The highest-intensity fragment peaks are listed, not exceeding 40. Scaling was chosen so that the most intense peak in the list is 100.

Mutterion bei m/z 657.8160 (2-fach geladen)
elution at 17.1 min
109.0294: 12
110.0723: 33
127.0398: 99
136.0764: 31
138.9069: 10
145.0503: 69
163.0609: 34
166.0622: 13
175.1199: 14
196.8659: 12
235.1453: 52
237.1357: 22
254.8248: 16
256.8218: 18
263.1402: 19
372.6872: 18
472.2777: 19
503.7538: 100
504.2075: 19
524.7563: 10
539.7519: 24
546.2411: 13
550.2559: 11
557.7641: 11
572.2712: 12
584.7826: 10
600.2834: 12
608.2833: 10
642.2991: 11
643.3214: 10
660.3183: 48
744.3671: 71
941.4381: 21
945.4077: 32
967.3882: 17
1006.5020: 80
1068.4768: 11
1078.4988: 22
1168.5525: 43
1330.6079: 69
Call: VHHNYSETTAR
Probability: 90%
PTMs: none; Elemental formula: C55H83N19O19; Calculated mass: 1313.6113 Da; Precursor error: +4.7 ppm; Share of listed intensity explained: 15%; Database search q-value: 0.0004; Protein match: AAA family ATPase (AFG3, Q5AJC2); Residues: 687-697; Species: Candida albicans; Measured neutral mass: 1313.617 Da
Ions assigned: imm. H = 110.07; imm. Y = 136.08; y1 = 175.12; b2 = 237.14; y9^2+ = 539.75; y10^2+ = 608.28; y8 = 941.44; y9 = 1078.50

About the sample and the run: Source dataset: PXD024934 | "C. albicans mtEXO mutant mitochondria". The sample was obtained from Candida albicans. Sample conditions: material: isolated mitochondria; extract: FASP trypsin digest. Protein digestion was performed with trypsin. Which instrument and fragmentation? LTQ Orbitrap Elite and HCD.